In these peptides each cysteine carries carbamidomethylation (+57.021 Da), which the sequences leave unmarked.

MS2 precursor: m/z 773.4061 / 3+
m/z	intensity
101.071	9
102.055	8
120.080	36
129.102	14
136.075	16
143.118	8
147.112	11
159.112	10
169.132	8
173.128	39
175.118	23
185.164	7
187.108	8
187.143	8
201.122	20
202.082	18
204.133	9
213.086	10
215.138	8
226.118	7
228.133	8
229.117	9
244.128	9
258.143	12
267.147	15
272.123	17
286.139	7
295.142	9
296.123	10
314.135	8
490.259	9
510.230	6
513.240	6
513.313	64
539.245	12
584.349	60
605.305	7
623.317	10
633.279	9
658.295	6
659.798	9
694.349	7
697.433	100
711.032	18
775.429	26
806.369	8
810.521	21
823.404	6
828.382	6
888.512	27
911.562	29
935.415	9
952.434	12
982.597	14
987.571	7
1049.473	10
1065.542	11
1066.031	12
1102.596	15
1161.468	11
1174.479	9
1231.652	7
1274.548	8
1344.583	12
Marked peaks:
101.071 → Imm-Q
102.055 → Imm-E
120.080 → Imm-F
175.118 → y1
187.143 → TL-CO internal
213.086 → PD internal
215.138 → TL internal
226.118 → PQ internal
244.128 → TAA internal
267.147 → a2
295.142 → b2
296.123 → PDT-H2O internal
314.135 → PDT internal
510.230 → b4
513.313 → y4
584.349 → y5
605.305 → b5-H2O
623.317 → b5
694.349 → b6
697.433 → y6
806.369 → b7-NH3
810.521 → y7
823.404 → b7
911.562 → y8
935.415 → b8-NH3
952.434 → b8
982.597 → y9
1049.473 → b9
Interpretation: FFNTLAEEPDTAATILAPQIR, probability 99%
Modifications: none
Monoisotopic mass: 2317.1954 Da
Error: +0.5 ppm
Cleavages seen: 14 of 20
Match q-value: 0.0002
Measured neutral mass: 2317.196 Da
Stretches of unproven order: N3-T4, D10-A12, P18-I20

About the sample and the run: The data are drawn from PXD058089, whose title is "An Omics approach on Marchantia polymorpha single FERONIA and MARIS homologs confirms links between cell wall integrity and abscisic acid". Sample: Marchantia polymorpha. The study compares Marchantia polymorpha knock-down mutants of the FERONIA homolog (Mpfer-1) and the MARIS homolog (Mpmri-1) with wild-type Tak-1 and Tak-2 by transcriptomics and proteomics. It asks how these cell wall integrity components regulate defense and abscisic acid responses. Experimental condition: run type: fraction series; material: thallus with rhizoids; pooled conditions: Tak-1, Tak-2, Mpfer-1, Mpmri-1; extract: strong cation exchange fractionation; fraction: SCX fraction 7. Digestion was done with trypsin. MS/MS on Q Exactive Plus, fragmentation by HCD.